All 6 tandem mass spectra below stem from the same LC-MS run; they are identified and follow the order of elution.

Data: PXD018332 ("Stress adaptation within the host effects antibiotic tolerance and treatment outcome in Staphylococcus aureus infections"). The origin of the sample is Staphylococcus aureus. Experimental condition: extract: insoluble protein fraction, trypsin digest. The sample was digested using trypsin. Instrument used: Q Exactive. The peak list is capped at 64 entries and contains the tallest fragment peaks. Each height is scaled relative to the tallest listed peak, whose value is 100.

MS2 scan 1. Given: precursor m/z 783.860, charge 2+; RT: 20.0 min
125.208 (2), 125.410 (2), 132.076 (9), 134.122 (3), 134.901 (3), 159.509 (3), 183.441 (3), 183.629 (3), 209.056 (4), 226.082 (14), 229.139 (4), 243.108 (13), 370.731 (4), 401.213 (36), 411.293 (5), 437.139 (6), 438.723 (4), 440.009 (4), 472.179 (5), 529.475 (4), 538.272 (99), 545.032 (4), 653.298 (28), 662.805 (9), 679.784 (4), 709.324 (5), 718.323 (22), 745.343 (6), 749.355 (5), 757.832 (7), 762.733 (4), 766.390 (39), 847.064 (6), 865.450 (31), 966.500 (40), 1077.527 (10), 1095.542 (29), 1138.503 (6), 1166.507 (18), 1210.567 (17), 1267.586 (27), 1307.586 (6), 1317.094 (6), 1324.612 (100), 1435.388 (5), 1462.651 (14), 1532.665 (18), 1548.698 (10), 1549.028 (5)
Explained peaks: 401.21 is y3; 538.27 is y4; 653.30 is y5; 865.45 is y7; 966.50 is y8; 1095.54 is y9; 1210.57 is y10; 1267.59 is y11; 1324.61 is y12; 662.81 is y12(2+); 243.11 is b2; 472.18 is b5; 1166.51 is b11; 749.36 is y6-NH3; 1077.53 is y9-H2O; 1307.59 is y12-NH3; 718.32 is y13-NH3(2+); 226.08 is b2-NH3; 1138.50 is a11
Peptide: NQGGDETVIDHPER
Match confidence: almost certain, 99%
Theoretical neutral mass: 1565.7070 Da
Share of listed intensity explained: 73%
Protein: Pyrimidine-nucleoside phosphorylase (pdp, Q99SC3)
Residues whose order the peaks leave open: N1-Q2, V8-I9, P12-R14

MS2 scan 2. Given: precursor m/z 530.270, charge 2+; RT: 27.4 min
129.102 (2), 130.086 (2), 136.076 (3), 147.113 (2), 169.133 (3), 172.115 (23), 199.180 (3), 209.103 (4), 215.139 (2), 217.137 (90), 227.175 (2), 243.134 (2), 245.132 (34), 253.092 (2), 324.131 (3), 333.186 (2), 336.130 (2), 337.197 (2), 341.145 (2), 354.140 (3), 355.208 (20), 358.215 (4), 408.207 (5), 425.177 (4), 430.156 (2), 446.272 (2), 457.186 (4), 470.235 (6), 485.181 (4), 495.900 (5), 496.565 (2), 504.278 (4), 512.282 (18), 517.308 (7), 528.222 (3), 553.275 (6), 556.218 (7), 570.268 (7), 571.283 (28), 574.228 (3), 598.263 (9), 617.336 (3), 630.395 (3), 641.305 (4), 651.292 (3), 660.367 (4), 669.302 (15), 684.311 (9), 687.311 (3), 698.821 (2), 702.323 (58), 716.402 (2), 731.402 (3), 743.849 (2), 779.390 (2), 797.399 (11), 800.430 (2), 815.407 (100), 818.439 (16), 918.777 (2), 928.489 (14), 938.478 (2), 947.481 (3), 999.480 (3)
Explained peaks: 147.11 is y1; 355.21 is y3; 470.24 is y4; 571.28 is y5; 702.32 is y6; 815.41 is y7; 408.21 is y7(2+); 928.49 is y8; 245.13 is b2; 358.22 is b3; 129.10 is y1-H2O; 130.09 is y1-NH3; 337.20 is y3-H2O; 553.28 is y5-H2O; 684.31 is y6-H2O; 797.40 is y7-H2O; 217.14 is a2; 199.18 is int(II-CO); 209.10 is int(HA); 227.18 is int(II); 253.09 is int(DH); 324.13 is int(DHA); 336.13 is int(TDH-H2O); 354.14 is int(TDH); 425.18 is int(TDHA); 485.18 is int(MTDH)
Peptide: MIIMTDHAK
Match confidence: almost certain, 99%
Theoretical neutral mass: 1058.5253 Da
Share of listed intensity explained: 70%
Residues whose order the peaks leave open: H7-A8

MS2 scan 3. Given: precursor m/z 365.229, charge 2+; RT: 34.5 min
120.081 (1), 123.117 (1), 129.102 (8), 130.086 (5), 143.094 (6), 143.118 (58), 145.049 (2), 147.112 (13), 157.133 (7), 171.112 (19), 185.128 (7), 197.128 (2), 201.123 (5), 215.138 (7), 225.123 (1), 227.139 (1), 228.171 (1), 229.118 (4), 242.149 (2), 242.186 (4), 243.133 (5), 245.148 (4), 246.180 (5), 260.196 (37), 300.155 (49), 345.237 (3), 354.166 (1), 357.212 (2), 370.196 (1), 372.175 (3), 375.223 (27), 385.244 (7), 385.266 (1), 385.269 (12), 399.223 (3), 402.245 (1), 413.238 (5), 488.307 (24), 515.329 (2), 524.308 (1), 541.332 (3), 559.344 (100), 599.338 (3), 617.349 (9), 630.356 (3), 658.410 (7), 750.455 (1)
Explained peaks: 147.11 is y1; 260.20 is y2; 375.22 is y3; 488.31 is y4; 559.34 is y5; 658.41 is y6; 171.11 is b2; 242.15 is b3; 129.10 is y1-H2O; 130.09 is y1-NH3; 242.19 is y2-H2O; 357.21 is y3-H2O; 541.33 is y5-H2O; 143.12 is a2; 157.13 is int(AI-CO); 185.13 is int(AI); 201.12 is int(ID-CO); 229.12 is int(ID); 300.16 is int(AID); 399.22 is int(VAID); 413.24 is int(AIDL)
Peptide: AVAIDLK
Match confidence: almost certain, 99%
Theoretical neutral mass: 728.4432 Da
Share of listed intensity explained: 82%
Residues whose order the peaks leave open: none

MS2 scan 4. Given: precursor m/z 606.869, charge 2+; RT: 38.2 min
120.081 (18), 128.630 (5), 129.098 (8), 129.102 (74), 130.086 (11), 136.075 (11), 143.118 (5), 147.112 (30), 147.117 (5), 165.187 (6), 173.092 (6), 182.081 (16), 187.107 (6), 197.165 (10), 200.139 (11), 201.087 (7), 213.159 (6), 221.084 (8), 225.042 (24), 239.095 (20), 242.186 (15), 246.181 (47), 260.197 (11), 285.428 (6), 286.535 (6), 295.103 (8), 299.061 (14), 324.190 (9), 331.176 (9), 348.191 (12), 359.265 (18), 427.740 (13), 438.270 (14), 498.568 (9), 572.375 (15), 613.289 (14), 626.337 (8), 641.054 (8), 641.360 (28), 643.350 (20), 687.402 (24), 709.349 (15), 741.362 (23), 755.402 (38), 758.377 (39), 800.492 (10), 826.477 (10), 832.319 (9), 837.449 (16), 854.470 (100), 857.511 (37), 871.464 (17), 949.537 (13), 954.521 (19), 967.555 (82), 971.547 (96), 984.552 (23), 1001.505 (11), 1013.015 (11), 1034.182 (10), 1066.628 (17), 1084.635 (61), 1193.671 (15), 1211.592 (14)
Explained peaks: 147.11 is y1; 246.18 is y2; 359.27 is y3; 572.38 is y5; 687.40 is y6; 800.49 is y7; 857.51 is y8; 971.55 is y9; 1084.64 is y10; 242.19 is b2; 641.36 is b6; 755.40 is b7; 854.47 is b8; 427.74 is b8(2+); 967.56 is b9; 1066.63 is b10; 129.10 is y1-H2O; 130.09 is y1-NH3; 954.52 is y9-NH3; 837.45 is b8-NH3; 949.54 is b9-H2O; 826.48 is a8; 213.16 is int(VI)
Peptide: KLNGIDNVIVK
Match confidence: almost certain, 99%
Theoretical neutral mass: 1211.7238 Da
Share of listed intensity explained: 61%
Residues whose order the peaks leave open: none

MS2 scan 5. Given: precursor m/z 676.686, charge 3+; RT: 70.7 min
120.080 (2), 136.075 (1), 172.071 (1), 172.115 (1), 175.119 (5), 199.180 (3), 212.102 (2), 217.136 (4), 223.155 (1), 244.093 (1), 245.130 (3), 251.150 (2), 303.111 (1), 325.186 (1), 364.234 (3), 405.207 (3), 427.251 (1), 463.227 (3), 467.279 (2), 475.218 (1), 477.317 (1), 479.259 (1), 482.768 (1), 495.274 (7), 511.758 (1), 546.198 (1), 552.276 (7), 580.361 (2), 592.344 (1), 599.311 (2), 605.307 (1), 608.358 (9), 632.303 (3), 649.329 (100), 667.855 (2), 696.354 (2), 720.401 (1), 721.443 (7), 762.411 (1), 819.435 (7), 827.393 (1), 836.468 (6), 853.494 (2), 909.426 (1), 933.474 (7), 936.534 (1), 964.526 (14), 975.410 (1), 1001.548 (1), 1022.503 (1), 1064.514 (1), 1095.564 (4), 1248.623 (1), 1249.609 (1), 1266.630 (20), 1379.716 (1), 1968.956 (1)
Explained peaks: 175.12 is y1; 405.21 is y3; 552.28 is y4; 649.33 is y5; 762.41 is y6; 819.44 is y7; 933.47 is y8; 1064.51 is y9; 245.13 is b2; 495.27 is b4; 608.36 is b5; 721.44 is b6; 836.47 is b7; 964.53 is b8; 482.77 is b8(2+); 1095.56 is b9; 605.31 is b10(2+); 1266.63 is b11; 1379.72 is b12; 632.30 is y5-NH3; 1248.62 is b11-H2O; 1249.61 is b11-NH3; 217.14 is a2; 467.28 is a4; 580.36 is a5; 936.53 is a8; 172.07 is int(NG); 223.16 is int(LH-CO); 244.09 is int(DQ); 251.15 is int(LH); 303.11 is int(MNG); 364.23 is int(ILH); 475.22 is int(PFTE); 477.32 is int(ILHI); 479.26 is int(HIID); 120.08 is imm. F
Peptide: MILHIIDQMNGIPFTER
Match confidence: almost certain, 99%
Theoretical neutral mass: 2027.0332 Da
Share of listed intensity explained: 88%
Protein: Peptide deformylase-like (SAV1215, P63921)
Residues whose order the peaks leave open: M1-I2, L3-H4, T15-E16

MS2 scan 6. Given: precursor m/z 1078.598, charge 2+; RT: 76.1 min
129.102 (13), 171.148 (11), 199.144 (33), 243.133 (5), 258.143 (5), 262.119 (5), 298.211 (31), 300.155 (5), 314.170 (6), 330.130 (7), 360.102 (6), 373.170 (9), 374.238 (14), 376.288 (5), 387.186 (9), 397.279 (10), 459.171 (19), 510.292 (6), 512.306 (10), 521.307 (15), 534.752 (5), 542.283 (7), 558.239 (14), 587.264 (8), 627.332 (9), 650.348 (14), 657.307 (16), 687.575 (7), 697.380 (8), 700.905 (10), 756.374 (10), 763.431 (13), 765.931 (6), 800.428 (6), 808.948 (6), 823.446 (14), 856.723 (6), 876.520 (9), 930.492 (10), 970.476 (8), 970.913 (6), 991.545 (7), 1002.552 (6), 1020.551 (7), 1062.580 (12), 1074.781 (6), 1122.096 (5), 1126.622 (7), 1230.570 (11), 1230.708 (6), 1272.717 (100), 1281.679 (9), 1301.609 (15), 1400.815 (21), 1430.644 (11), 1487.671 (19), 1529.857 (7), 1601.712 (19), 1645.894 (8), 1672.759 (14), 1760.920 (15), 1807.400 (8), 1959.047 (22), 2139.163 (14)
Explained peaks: 374.24 is y3; 521.31 is y4; 650.35 is y5; 763.43 is y6; 876.52 is y7; 991.55 is y8; 1062.58 is y9; 1272.72 is y11; 1400.82 is y12; 700.91 is y12(2+); 1529.86 is y13; 199.14 is b2; 298.21 is b3; 397.28 is b4; 512.31 is b5; 627.33 is b6; 756.37 is b7; 697.38 is b13(2+); 129.10 is y1-H2O; 1020.55 is y18-NH3(2+); 171.15 is a2; 243.13 is int(LE); 262.12 is int(FN); 300.16 is int(IAD); 314.17 is int(VVD); 330.13 is int(VDD); 360.10 is int(DDE); 459.17 is int(VDDE); 510.29 is int(PIADI)
Peptide: VVVVDDEKPIADILEFNLK
Match confidence: almost certain, 99%
Theoretical neutral mass: 2155.1776 Da
Share of listed intensity explained: 55%
Residues whose order the peaks leave open: P9-I10, N17-K19
Further peaks fit a co-eluting peptide: AVSDLANGEAEMSFEAFLEK/2 at m/z 1079.50, with 258.14 is b3; 373.17 is b4; 1230.57 is y10; 1301.61 is y11; 1430.64 is y12; 1487.67 is y13; 1601.71 is y14